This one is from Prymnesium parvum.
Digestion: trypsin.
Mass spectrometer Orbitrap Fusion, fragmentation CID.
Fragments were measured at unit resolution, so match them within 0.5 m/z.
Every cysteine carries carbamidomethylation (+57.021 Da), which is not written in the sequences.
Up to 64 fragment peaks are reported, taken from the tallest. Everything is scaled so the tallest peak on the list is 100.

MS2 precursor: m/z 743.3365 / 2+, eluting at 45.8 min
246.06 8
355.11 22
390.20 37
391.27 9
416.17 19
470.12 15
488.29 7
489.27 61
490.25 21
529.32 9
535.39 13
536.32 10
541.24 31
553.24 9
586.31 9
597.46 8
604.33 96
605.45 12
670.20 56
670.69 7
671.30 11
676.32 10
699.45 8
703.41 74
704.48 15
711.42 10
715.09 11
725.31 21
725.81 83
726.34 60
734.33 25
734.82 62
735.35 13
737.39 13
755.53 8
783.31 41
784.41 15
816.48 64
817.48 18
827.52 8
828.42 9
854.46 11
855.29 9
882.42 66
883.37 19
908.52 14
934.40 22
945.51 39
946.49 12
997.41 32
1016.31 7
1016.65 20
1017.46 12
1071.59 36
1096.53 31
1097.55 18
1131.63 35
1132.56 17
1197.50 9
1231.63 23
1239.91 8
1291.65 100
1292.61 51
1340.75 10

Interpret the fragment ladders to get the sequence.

Precursor at m/z 743.3365 and 2+, hence neutral mass 1484.658 Da.

y series from the C-terminal end, starting value H2O + H+ (19.018):
y(n) 390.20: +371.18 = a gap, not read here
y(n) 489.27: +99.07 = V
y(n) 604.33: +115.06 = D
y(n) 703.41: +99.08 = V
y(n) 816.48: +113.07 = L/I
y(n) 945.51: +129.03 = E
y(n) 1016.65: +71.14 = A
y(n) 1131.63: +114.98 = D
y(n) 1291.65: +160.02 = C(+57.02)
How far from the last y ion to MH+? 194.02 = a mass that would fit G + H, or P + P

b ions in order from the N-terminus, measured from a proton (1.007):
b(n) 355.11: +354.10 = a gap, not read here
b(n) 470.12: +115.01 = D
b(n) 541.24: +71.12 = A
b(n) 670.20: +128.96 = E
b(n) 783.31: +113.11 = L/I
b(n) 882.42: +99.11 = V
b(n) 997.41: +114.99 = D
b(n) 1096.53: +99.12 = V
b(n) 1197.50: +100.97 = T
Gap from the last b ion to MH+ - H2O: 270.16 = a mass that would fit N + R

That gives {194.02}CDAELVDVT{270.16}; these steps do not settle the rest. Mass does not tell L from I, so L stands for either.

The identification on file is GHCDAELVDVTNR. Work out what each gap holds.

194.02 = GH (calculated 194.080)
270.16 = NR (calculated 270.144)
Its calculated mass is 1484.668 Da, and the precursor gives 1484.658.

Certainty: 0.99
Interpreted peaks: 355.11 b3 | 390.20 y3 | 391.27 y3 M+1 | 470.12 b4 | 489.27 y4 | 490.25 y4 M+1 | 541.24 b5 | 586.31 y5-H2O | 604.33 y5 | 605.45 y5 M+1 | 670.20 b6 | 703.41 y6 | 704.48 y6 M+1 | 715.09 y12 2+ | 734.82 precursor-H2O 2+ | 783.31 b7 | 784.41 b7 M+1 | 816.48 y7 | 817.48 y7 M+1 | 882.42 b8 | 883.37 b8 M+1 | 945.51 y8 | 946.49 y8 M+1 | 997.41 b9 | 1016.65 y9 | 1017.46 y9 M+1 | 1096.53 b10 | 1097.55 b10 M+1 | 1131.63 y10 | 1132.56 y10 M+1 | 1197.50 b11 | 1291.65 y11 | 1292.61 y11 M+1